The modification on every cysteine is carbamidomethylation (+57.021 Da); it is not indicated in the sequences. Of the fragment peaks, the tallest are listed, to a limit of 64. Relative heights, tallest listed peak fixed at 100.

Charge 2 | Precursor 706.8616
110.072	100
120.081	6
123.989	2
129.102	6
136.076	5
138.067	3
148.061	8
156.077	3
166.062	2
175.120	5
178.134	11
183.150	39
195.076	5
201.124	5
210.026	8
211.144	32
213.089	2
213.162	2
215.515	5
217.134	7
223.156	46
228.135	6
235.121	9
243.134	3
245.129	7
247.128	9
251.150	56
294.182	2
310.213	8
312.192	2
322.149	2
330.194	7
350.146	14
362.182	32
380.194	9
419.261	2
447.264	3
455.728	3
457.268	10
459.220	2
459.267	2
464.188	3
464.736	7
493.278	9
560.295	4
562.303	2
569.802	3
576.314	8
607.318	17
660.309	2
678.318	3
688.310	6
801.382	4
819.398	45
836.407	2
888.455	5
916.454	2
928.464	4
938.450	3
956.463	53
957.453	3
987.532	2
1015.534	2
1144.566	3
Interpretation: HLEINPDHPIVE (prob. 99%)
PTMs: none | Elemental formula: C63H97N17O20 | Theoretical neutral mass: 1411.7096 Da | Precursor mass error: -0.7 ppm | Backbone bonds with an ion: 8 of 11 | Protein: Heat shock protein HSP 90-beta (Hsp90ab1, P11499) | Species: Mus musculus | Measured neutral mass: 1411.709 Da | Stretches of unproven order: H1-L2, P6-D7, P9-I10
Fragment ions:
110.072	100 "Imm-H"
120.081	6 "none"
123.989	2 "none"
129.102	6 "none"
136.076	5 "none"
138.067	3 "none"
148.061	8 "y(1)"
156.077	3 "none"
166.062	2 "none"
175.120	5 "none"
178.134	11 "none"
183.150	39 "internal-PI-28"
195.076	5 "none"
201.124	5 "none"
210.026	8 "none"
211.144	32 "internal-PI"
213.089	2 "internal-PD"
213.162	2 "internal-IV"
215.515	5 "none"
217.134	7 "none"
223.156	46 "a(2)"
228.135	6 "internal-IN"
235.121	9 "internal-HP"
243.134	3 "internal-LE"
245.129	7 "none"
247.128	9 "y(2)"
251.150	56 "b(2)"
294.182	2 "none"
310.213	8 "internal-PIV"
312.192	2 "none"
322.149	2 "none"
330.194	7 "none"
350.146	14 "internal-PDH"
362.182	32 "b(3)-18"
380.194	9 "b(3)"
419.261	2 "none"
447.264	3 "none"
455.728	3 "none"
457.268	10 "y(4)"
459.220	2 "none"
459.267	2 "none"
464.188	3 "internal-NPDH"
464.736	7 "none"
493.278	9 "b(4)"
560.295	4 "none"
562.303	2 "none"
569.802	3 "none"
576.314	8 "y(5)-18"
607.318	17 "b(5)"
660.309	2 "none"
678.318	3 "none"
688.310	6 "none"
801.382	4 "b(7)-18"
819.398	45 "b(7)"
836.407	2 "none"
888.455	5 "none"
916.454	2 "none"
928.464	4 "a(8)"
938.450	3 "b(8)-18"
956.463	53 "b(8)"
957.453	3 "none"
987.532	2 "none"
1015.534	2 "y(9)-18"
1144.566	3 "y(10)-18"

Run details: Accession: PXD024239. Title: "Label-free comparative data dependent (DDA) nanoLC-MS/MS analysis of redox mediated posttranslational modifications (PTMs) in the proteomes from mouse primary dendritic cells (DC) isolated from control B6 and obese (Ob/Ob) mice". This one is from Mus musculus. The study asks whether obesity and type 2 diabetes-like metabolic conditions increase glycation, glycoxidation and carbonylation of proteins in antigen presenting cells. Dendritic cells were isolated from leptin-deficient Ob/Ob mice and age-matched C57BL/6 controls in biological triplicates, and label-free bottom-up proteomics mapped redox-mediated post-translational modifications. Digest: trypsin. Which instrument? Q Exactive HF.